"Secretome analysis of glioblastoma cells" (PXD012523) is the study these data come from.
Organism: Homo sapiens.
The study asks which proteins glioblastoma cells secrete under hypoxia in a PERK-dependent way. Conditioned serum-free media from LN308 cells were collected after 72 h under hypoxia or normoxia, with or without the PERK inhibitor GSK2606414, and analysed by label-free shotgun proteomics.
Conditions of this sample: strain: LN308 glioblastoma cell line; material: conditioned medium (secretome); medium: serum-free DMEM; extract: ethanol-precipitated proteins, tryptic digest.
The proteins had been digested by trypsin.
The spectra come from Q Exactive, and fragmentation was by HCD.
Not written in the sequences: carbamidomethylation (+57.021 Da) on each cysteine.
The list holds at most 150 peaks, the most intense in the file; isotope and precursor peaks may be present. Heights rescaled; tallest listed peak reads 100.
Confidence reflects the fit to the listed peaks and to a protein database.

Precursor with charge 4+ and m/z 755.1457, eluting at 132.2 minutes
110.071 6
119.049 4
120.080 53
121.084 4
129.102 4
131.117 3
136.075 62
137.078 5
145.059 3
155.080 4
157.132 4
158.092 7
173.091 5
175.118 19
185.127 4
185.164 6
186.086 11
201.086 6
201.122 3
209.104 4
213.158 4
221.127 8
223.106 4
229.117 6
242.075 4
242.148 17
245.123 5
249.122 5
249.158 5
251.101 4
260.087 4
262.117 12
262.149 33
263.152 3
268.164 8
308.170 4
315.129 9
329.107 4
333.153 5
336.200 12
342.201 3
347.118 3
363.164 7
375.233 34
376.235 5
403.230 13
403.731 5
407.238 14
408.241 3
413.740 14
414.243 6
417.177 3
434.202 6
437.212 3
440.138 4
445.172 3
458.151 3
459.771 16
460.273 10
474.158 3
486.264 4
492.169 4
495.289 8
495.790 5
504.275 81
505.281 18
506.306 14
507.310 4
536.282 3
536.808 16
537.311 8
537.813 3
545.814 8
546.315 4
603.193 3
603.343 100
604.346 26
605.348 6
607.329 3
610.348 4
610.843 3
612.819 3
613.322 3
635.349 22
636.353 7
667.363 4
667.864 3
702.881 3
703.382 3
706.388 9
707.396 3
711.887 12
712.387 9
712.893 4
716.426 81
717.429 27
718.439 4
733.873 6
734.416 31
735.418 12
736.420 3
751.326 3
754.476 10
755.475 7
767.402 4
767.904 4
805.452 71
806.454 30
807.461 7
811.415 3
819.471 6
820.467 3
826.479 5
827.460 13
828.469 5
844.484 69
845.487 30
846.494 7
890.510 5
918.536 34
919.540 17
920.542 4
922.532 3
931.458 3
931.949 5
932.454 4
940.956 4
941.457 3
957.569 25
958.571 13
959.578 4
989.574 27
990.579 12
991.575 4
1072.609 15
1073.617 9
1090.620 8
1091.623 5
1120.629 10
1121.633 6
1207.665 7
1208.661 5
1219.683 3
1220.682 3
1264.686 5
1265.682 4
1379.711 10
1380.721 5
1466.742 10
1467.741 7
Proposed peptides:
1. VVHAVEVALATFNAESN[Deamidated]GSYLQLVEISR (prob. 0.99)
Calculated monoisotopic mass: 3016.5506 Da | Precursor mass error: +1.0 ppm | Bond coverage: 23 of 27 | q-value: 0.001 | Protein match: Alpha-2-HS-glycoprotein (AHSG, P12763) | Neutral mass: 3016.554 Da
Peak assignments: y(5) = 603.343, y(6) = 716.426, y(4) = 504.275, b(8) = 805.452, y(7) = 844.484, imm. Y = 136.075, imm. F = 120.080, b(9) = 918.536, y(3) = 375.233, y(2) = 262.149, b(7) = 734.416, b(8) 13C = 806.454, y(7) 13C = 845.487, y(6) 13C = 717.429, b(10) = 989.574, y(5) 13C = 604.346, y(8) = 957.569, b(6) = 635.349, y(1) = 175.118, y(4) 13C = 505.281, b(9) 13C = 919.540, internal LQ = 242.148, b(11)-H2O++ = 536.808, b(9)++ = 459.771, b(11)-H2O = 1072.609, y(7)-H2O++ = 413.740, b(4) = 407.238, b(5) = 506.306, y(8) 13C = 958.571, y(7)-NH3 = 827.460, b(8)++ = 403.230, b(10) 13C = 990.579, b(3) = 336.200, b(7) 13C = 735.418, internal FN = 262.117, b(14)++ = 711.887, internal NA = 186.086, y(9) = 1120.629, y(13) = 1466.742, b(9)++ 13C = 460.273, y(12) = 1379.711, internal NAE = 315.129, b(11)-H2O 13C = 1073.617, b(14)++ 13C = 712.387, b(11) = 1090.620, b(10)++ = 495.289, b(11)-H2O++ 13C = 537.311, internal TF-CO = 221.127, b(11)++ = 545.814, b(6) 13C = 636.353, internal TFN = 363.164, b(8) 13C2 = 807.461, y(7) 13C2 = 846.494, y(10) = 1207.665, y(1)-NH3 = 158.092, y(13) 13C = 1467.741, internal LV-CO = 185.164, internal VE = 229.117, y(9) 13C = 1121.633, internal ATFN = 434.202, y(5) 13C2 = 605.348, y(7)-H2O++ 13C = 414.243, internal AE = 201.086, imm. H = 110.071, y(13)++ = 733.873, b(8)++ 13C = 403.731, y(7)-NH3 13C = 828.469, y(7)-H2O = 826.479, y(2)-NH3 = 245.123, y(3) 13C = 376.235, internal TF = 249.122, internal AT = 173.091, y(11) = 1264.686, y(12) 13C = 1380.721, y(10) 13C = 1208.661, b(10)++ 13C = 495.790, imm. Y 13C = 137.078, b(11) 13C = 1091.623, internal FNA = 333.153, b(11)++ 13C = 546.315, b(10) 13C2 = 991.575, internal LV = 213.158, y(4)-H2O = 486.264, b(12)-H2O++ = 610.348, b(9) 13C2 = 920.542, y(6) 13C2 = 718.439, internal SN[Deamidated]G = 260.087, internal SN[Deamidated]G-H2O = 242.075, imm. F 13C = 121.084, internal AL = 185.127, internal SY-CO = 223.106, b(5) 13C = 507.310, y(8) 13C2 = 959.578, internal SY = 251.101, b(15)-H2O++ 13C = 767.904, b(15)-H2O++ = 767.402, b(13)-H2O++ = 667.363, internal VHA = 308.170, internal HA = 209.104, b(19)-NH3++ = 940.956, y(11) 13C = 1265.682, internal AL-CO = 157.132, b(14)++ 13C2 = 712.893, internal AT-H2O = 155.080, b(12)-H2O = 1219.683, internal HAVE = 437.212, internal IS = 201.122, b(14)-H2O++ = 702.881, b(13)-H2O++ 13C = 667.864, y(2) 13C = 263.152, b(16)-NH3++ = 811.415, internal SN[Deamidated]GS = 347.118, b(7) 13C2 = 736.420, internal GS = 145.059, b(19)-NH3++ 13C = 941.457, internal LVE = 342.201, b(12)-H2O 13C = 1220.682, b(11)-H2O++ 13C2 = 537.813, b(14)-H2O++ 13C = 703.382, b(4) 13C = 408.241